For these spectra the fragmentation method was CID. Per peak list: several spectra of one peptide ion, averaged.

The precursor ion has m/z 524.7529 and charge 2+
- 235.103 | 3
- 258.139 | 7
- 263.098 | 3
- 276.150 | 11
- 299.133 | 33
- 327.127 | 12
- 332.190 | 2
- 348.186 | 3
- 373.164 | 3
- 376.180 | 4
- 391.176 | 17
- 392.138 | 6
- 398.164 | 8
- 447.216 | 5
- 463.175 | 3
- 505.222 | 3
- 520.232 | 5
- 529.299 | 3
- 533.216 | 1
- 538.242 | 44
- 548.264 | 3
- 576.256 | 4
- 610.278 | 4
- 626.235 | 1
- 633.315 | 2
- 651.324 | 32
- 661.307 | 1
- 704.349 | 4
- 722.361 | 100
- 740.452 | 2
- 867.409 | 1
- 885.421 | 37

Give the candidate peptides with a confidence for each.
YYAIFDEK (prob. 99%)

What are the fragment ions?
276.150 y2
391.176 y3
538.242 y4
651.324 y5
722.361 y6
885.421 y7
327.127 b2
398.164 b3
258.139 y2-H2O
373.164 y3-H2O
520.232 y4-H2O
633.315 y5-H2O
704.349 y6-H2O
867.409 y7-H2O
299.133 a2
235.103 internal YA
263.098 internal FD
332.190 internal AIF
348.186 internal YAI
376.180 internal IFD
392.138 internal FDE
447.216 internal AIFD
505.222 internal IFDE

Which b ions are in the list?
b2 and b3.

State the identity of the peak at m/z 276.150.
The peak at m/z 276.150 comes from y2, that is, the last 2 residues (EK), charge 1+.

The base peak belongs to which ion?
mz=722.361; ion=y6; description=the last 6 residues (AIFDEK), charge 1+

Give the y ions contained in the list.
y2, y3, y4, y5, y6 and y7.